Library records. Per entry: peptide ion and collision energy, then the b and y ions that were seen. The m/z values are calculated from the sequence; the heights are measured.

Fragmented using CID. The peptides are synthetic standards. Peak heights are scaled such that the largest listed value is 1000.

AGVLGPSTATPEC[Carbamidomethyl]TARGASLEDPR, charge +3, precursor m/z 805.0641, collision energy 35
272.172,340 "y2"; 341.218,30 "b4";
398.240,70 "b5"; 582.325,20 "b7";
666.820,30 "y12 2+"; 683.372,30 "b8";
716.357,10 "y6"; 731.341,20 "y13 2+";
754.409,50 "b9"; 779.868,140 "y14 2+";
785.388,20 "b16 2+"; 787.394,60 "y7";
830.391,150 "y15 2+"; 849.417,10 "b18 2+";
855.457,50 "b10"; 865.910,180 "y16 2+";
892.933,20 "b19 2+"; 916.434,100 "y17 2+";
949.475,30 "b20 2+"; 959.950,50 "y18 2+";
1000.517,40 "y9"; 1008.476,970 "y19 2+";
1013.997,30 "b21 2+"; 1036.987,780 "y20 2+";
1071.554,1000 "y10"; 1093.529,80 "y21 2+"

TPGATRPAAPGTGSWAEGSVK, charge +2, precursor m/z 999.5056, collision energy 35
333.213,10 "y3"; 390.235,60 "y4";
519.277,40 "y5"; 584.315,60 "b6";
590.314,40 "y6"; 623.807,20 "y13 2+";
681.368,30 "b7"; 707.852,20 "y15 2+";
740.371,30 "b16 2+"; 752.405,70 "b8";
776.394,30 "y7"; 785.902,50 "y16 2+";
804.892,30 "b17 2+"; 823.442,320 "b9";
833.403,20 "b18 2+"; 836.426,30 "y17 2+";
863.426,30 "y8"; 871.945,50 "y18 2+";
876.919,40 "b19 2+"; 900.455,310 "y19 2+";
920.447,50 "y9"; 926.453,70 "b20 2+";
948.982,70 "y20 2+"; 977.516,1000 "b11";
1021.495,20 "y10"; 1078.516,40 "y11";
1135.585,30 "b13"; 1175.569,270 "y12";
1222.617,60 "b14"; 1246.606,40 "y13";
1408.697,80 "b15"; 1414.696,150 "y15";
1479.734,110 "b16"; 1570.797,20 "y16";
1608.776,150 "b17"; 1665.798,30 "b18";
1752.830,30 "b19"; 1851.898,20 "b20"

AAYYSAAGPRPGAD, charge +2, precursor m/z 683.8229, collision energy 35
306.145,70 "b3"; 359.156,310 "y4";
469.208,60 "b4"; 515.257,20 "y5";
531.254,60 "y11 2+"; 556.240,70 "b5";
581.786,30 "b12 2+"; 612.310,880 "y6";
617.304,360 "b13 2+"; 627.277,240 "b6";
648.304,10 "y13 2+"; 669.331,1000 "y7";
698.314,310 "b7"; 740.369,500 "y8";
755.336,290 "b8"; 811.406,210 "y9";
898.438,330 "y10"; 1008.490,540 "b10";
1061.501,120 "y11"; 1224.564,20 "y12"

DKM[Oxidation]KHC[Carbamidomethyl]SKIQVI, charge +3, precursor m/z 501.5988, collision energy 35
231.170,92 "y2"; 244.129,57 "b2";
328.663,23 "b5 2+"; 359.229,23 "y3";
391.165,34 "b3"; 408.678,92 "b6 2+";
424.239,69 "y7 2+"; 452.194,1000 "b7 2+";
472.313,34 "y4"; 492.768,345 "y8 2+";
516.242,69 "b8 2+"; 519.260,115 "b4";
556.816,80 "y9 2+"; 572.784,103 "b9 2+";
600.408,46 "y5"; 630.334,402 "y10 2+";
636.813,299 "b10 2+"; 656.318,23 "b5";
686.347,862 "b11 2+"; 687.440,253 "y6";
694.381,23 "y11 2+"; 847.471,69 "y7";
984.530,11 "y8"

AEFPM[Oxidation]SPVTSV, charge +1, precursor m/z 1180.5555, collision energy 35
502.287,140 "y5"; 589.319,90 "y6";
592.244,30 "b5"; 679.276,120 "b6";
736.355,10 "y7"; 776.328,40 "b7";
833.407,1000 "y8"; 875.397,300 "b8";
976.444,250 "b9"; 980.476,700 "y9";
1063.476,280 "b10"

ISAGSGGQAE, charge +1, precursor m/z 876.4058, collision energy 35
329.182,20 "b4"; 347.156,30 "y3";
404.178,30 "y4"; 461.199,90 "y5";
473.235,40 "b6"; 530.257,60 "b7";
548.231,130 "y6"; 605.253,370 "y7";
658.315,660 "b8"; 676.290,810 "y8";
729.353,1000 "b9"; 763.322,150 "y9"

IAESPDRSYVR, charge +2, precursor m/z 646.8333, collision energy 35
185.128,10 "b2"; 314.171,20 "b3";
340.696,270 "y5 2+"; 401.203,30 "b4";
437.251,20 "y3"; 446.735,40 "y7 2+";
490.251,1000 "y8 2+"; 524.283,90 "y4";
554.773,40 "y9 2+"; 590.291,40 "y10 2+";
613.283,70 "b6"; 680.384,160 "y5";
769.384,20 "b7"; 856.416,20 "b8";
1019.479,50 "b9"; 1118.548,180 "b10"

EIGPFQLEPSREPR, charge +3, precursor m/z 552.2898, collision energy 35
201.111,24 "y3 2+"; 243.134,47 "b2";
272.172,71 "y2"; 279.161,12 "y4 2+";
322.677,24 "y5 2+"; 371.204,953 "y6 2+";
401.214,24 "y3"; 435.725,612 "y7 2+";
492.267,1000 "y8 2+"; 544.277,235 "b5";
556.296,59 "y9 2+"; 627.828,12 "b11 2+";
629.831,129 "y10 2+"; 644.347,35 "y5";
672.335,24 "b6"; 678.357,94 "y11 2+";
692.349,24 "b12 2+"; 706.868,623 "y12 2+";
741.400,24 "y6"; 763.410,12 "y13 2+";
785.419,24 "b7"

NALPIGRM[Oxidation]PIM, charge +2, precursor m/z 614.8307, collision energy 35
186.087,20 "b2"; 299.171,360 "b3";
360.195,40 "y3"; 396.224,10 "b4";
465.749,640 "y8 2+"; 483.763,40 "b9 2+";
507.231,20 "y4"; 509.308,40 "b5";
522.291,240 "y9 2+"; 540.305,530 "b10 2+";
557.809,30 "y10 2+"; 566.330,20 "b6";
663.332,20 "y5"; 720.353,80 "y6";
722.431,20 "b7"; 833.437,10 "y7";
869.466,90 "b8"; 930.490,1000 "y8";
966.519,10 "b9"; 1043.574,30 "y9"